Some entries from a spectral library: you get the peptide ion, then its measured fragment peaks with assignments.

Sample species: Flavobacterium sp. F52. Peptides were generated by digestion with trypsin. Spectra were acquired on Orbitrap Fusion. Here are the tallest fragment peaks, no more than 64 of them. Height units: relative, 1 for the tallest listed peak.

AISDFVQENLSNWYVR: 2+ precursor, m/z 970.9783
200.142 0.14
305.141 0.13
387.192 0.16 <b4>
389.202 0.12
421.173 0.23
437.252 0.67 <y3>
449.204 0.12 <int(SDFV)>
461.211 0.12
479.222 0.13
506.262 0.26 <a5>
520.238 0.58
534.252 1.00 <b5>
561.756 0.14
587.304 0.15
602.294 0.17
605.326 0.36 <a6>
617.802 0.22
623.328 0.81 <y4>
626.356 0.13
633.324 0.49 <b6>
648.291 0.27
676.824 0.16
730.346 0.14
733.377 0.13
737.370 0.34 <y5>
742.881 0.17
745.367 0.12
746.685 0.16
761.380 0.22 <b7>
764.906 0.12
769.896 0.12
778.407 0.18
778.897 0.12
821.355 0.15
824.399 0.67 <y6>
826.445 0.12
827.408 0.12
847.885 0.15
858.410 0.17
861.368 0.15
870.400 0.21 <y14-17^2+>
878.909 0.25 <y14^2+>
879.417 0.37 <y14^2+ isotope>
890.414 0.36 <b8>
896.457 0.24
905.465 0.16
916.491 0.16
935.473 0.12 <y15^2+>
937.494 0.15 <y7>
946.415 0.14
953.457 0.28
954.478 0.16
959.475 0.14
961.007 0.13
961.966 0.29 <parent-18^2+>
962.474 0.69 <parent-17^2+>
962.963 0.93
964.011 0.18
1004.475 0.27 <b9>
1051.524 0.36 <y8>
1054.544 0.16
1180.565 0.16 <y9>
1181.573 0.29
1308.640 0.28 <y10>
Probability correct: 99%

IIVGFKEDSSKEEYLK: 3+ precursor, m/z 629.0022
227.176 0.02 <b2>
400.255 0.02
423.256 0.02 <y3>
449.241 0.02
492.253 0.05 <y8^2+>
520.921 0.02
548.273 0.01
549.770 0.04 <y9^2+>
552.296 0.03 <y4>
553.609 0.15 <y14^3+>
553.947 0.17 <y14^3+ isotope>
574.254 0.03
591.306 0.12 <y15^3+>
591.638 0.15 <y15^3+ isotope>
597.611 0.08
605.281 0.02 <y10-18^2+>
608.296 0.01
614.789 0.02
618.281 0.01
620.271 0.02
623.004 0.02 <parent-18^3+>
623.331 0.06 <parent-17^3+>
630.636 0.07
648.810 0.01
650.784 0.03
663.331 0.02 <y5-18>
667.358 0.02 <b12^2+>
667.851 0.02
675.331 0.02
676.331 0.02
678.337 0.05 <y11^2+>
678.836 0.06 <y11^2+ isotope>
681.343 0.04 <y5>
686.826 0.01
700.319 0.02
700.819 0.03
707.826 0.01
709.361 0.01
731.870 0.02 <b13^2+>
732.371 0.02 <b13^2+ isotope>
742.859 0.03 <y12-18^2+>
751.868 0.09 <y12^2+>
753.390 0.01
756.860 0.02
762.869 0.01
763.360 0.02
765.865 0.02
771.376 0.03 <y13-18^2+>
780.379 0.38 <y13^2+>
799.404 0.02
809.434 0.02 <y6>
813.905 0.04
820.907 0.06 <y14-18^2+>
821.407 0.07 <y14-17^2+>
824.362 0.02
827.388 0.04
829.913 1.00 <y14^2+>
856.442 0.01
869.954 0.01 <b15^2+>
886.453 0.15 <y15^2+>
896.469 0.02 <y7>
902.497 0.04 <b8>
983.503 0.02 <y8>
1227.567 0.02 <y10>
Probability correct: 99%

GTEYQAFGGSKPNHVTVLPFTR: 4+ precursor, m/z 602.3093
247.110 0.21
265.120 0.13
270.108 0.15 <b3-18>
344.142 0.09
403.159 0.20
459.185 0.08
466.256 0.09
486.233 0.10
490.247 0.12
495.739 0.13
503.271 0.10
513.260 0.13
520.287 0.67 <y4>
526.304 0.10 <y9-18^2+>
536.298 0.18
539.779 0.18
542.271 0.08
547.273 0.09
553.778 0.14
580.313 0.08
586.654 0.18
593.295 0.15
593.836 0.13
594.275 0.19
594.795 0.11
609.992 0.12
610.335 0.11
632.264 0.14 <b6-18>
632.351 0.11 <y11-17^2+>
633.373 0.16 <y5>
640.858 0.24 <y11^2+>
641.005 0.10
641.670 0.10
647.015 0.24
659.314 0.09
694.331 0.12
704.914 0.12
732.438 0.28 <y6>
735.374 0.10
738.382 0.08
741.838 0.09
745.051 0.11
767.926 0.09 <y14-18^2+>
773.375 0.08
776.930 0.12 <y14^2+>
791.387 0.08
796.445 0.09 <y15-18^2+>
796.933 0.13 <y15-17^2+>
797.396 0.09
805.443 0.66 <y15^2+>
805.942 0.84 <y15^2+ isotope>
806.972 0.08
830.397 0.09
833.486 1.00 <y7>
878.977 0.44 <y16^2+>
893.386 0.09 <b9-18>
896.470 0.11
897.467 0.15
914.497 0.21 <y17^2+>
915.000 0.76
932.557 0.16 <y8>
962.505 0.08
970.018 0.17 <y18-17^2+>
979.022 0.11
Probability correct: 99%